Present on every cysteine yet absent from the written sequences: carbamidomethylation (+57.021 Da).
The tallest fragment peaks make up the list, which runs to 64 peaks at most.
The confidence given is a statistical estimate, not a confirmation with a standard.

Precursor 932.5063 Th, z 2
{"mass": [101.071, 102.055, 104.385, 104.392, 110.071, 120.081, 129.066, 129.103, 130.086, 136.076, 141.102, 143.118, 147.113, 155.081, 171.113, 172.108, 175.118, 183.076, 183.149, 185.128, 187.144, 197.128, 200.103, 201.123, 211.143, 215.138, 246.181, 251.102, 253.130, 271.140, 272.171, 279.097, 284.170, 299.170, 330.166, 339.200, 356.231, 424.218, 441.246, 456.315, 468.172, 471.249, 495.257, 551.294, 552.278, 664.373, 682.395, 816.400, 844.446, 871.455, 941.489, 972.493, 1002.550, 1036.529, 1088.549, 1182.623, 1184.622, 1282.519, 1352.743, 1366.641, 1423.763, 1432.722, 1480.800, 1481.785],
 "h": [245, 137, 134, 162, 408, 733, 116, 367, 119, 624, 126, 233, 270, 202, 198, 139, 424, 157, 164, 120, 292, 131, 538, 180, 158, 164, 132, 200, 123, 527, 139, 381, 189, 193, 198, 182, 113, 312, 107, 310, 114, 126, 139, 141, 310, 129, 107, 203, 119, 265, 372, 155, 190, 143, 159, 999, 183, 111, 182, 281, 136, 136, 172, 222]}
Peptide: QAALGAGLPLGVGCTTIHK, 0.99
Calculated monoisotopic mass: 1863.0037 Da; Precursor error: -3.0 ppm; Backbone bonds with an ion: 10 of 18; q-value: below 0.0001; From protein: Acetyl-CoA C-acyltransferase (L490_4778, A0ABR4RIR6); Position in protein: 69-87; Observed mass: 1862.998 Da
Peak labels: y11 = 1182.623, b2 = 200.103, b3 = 271.140, immonium H = 110.071, y1-H2O = 129.103, b5-NH3 = 424.218, b7-NH3 = 552.278, y1 = 147.113, a1 = 101.071, y7 = 816.400, internal LGAG = 299.170, y2 = 284.170, y13 = 1352.743, internal AGLP = 339.200, y15 = 1480.800, b2-NH3 = 183.076, y9 = 972.493, b7-H2O = 551.294, b6-NH3 = 495.257, a2 = 172.108, y14 = 1423.763, b8-H2O = 664.373, b3-H2O = 253.130, y1-NH3 = 130.086, b5 = 441.246, b8 = 682.395

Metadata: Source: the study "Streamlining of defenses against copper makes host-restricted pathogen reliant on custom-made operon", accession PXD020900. Origin (species): Bordetella bronchiseptica. Sample conditions: material: cells; medium: Stainer-Scholte medium. The enzyme used for digestion was trypsin. MS used: Q Exactive.